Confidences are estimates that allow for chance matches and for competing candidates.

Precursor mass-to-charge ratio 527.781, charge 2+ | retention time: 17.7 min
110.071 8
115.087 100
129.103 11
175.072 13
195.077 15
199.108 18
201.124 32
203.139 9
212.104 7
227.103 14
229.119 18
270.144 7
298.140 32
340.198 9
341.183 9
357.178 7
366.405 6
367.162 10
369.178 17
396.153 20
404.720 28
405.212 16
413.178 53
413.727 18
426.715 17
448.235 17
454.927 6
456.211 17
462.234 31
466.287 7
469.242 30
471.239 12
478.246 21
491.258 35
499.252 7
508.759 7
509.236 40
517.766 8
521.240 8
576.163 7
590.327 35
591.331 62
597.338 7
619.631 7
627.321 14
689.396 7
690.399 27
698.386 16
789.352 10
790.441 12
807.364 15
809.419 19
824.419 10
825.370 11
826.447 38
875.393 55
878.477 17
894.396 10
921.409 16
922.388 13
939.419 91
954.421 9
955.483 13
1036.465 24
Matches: {"VEQTKEHAL": "almost certain"}
Elemental formula: C45H75N13O16 | Monoisotopic mass: 1053.5455 Da | Bonds covered: 8 of 8 | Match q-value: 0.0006 | Source protein: Outer dense fiber protein 2 (ODF2, Q5BJF6) | Location: 726-734 | Taxon: Homo sapiens | Precursor neutral mass: 1053.547 Da
Peak identities: [(203.139, "y2"), (340.198, "y3"), (469.242, "y4"), (597.338, "y5"), (698.386, "y6"), (826.447, "y7"), (413.727, "y7++"), (955.483, "y8"), (478.246, "y8++"), (229.119, "b2"), (357.178, "b3"), (426.715, "b7++"), (462.234, "b8++"), (341.183, "y6-NH3++"), (809.419, "y7-NH3"), (404.720, "y7-H2O++"), (405.212, "y7-NH3++"), (201.124, "a2"), (110.071, "imm. H")]
Probably mixed in: SSSTVVSTQR (2+), giving b2 175.072, y4 491.258, y5 590.327, y6 689.396, y7 790.441

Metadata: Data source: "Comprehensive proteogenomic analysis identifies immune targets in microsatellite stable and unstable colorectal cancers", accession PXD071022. The specimen is from Homo sapiens. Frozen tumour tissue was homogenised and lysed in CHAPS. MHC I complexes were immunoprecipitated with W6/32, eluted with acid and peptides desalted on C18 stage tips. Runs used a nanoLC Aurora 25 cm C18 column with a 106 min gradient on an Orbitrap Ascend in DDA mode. The sample: material: primary tumor tissue (colon); clinical group: colorectal adenocarcinoma; extract: HLA class I peptides (W6/32 immunoprecipitation). Protease: none. Note that the instrument was Orbitrap Ascend.